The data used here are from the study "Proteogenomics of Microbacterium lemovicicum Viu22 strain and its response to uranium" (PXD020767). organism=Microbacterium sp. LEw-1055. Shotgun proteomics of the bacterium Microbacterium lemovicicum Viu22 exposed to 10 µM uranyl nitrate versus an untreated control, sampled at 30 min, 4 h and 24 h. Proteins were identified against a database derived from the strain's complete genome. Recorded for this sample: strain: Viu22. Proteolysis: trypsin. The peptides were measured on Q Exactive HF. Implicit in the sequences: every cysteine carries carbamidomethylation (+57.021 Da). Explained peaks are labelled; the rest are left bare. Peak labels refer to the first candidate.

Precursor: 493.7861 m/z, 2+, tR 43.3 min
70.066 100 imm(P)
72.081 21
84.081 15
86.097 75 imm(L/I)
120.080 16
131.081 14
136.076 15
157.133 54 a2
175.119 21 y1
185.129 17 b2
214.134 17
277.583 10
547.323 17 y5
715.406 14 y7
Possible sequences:
1. ALSPASTLAR [90%]
Mods: none
Elemental formula: C42H75N13O14
Explained intensity: 73%
Bonds covered: 4 of 9
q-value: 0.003
Precursor neutral mass: 985.558 Da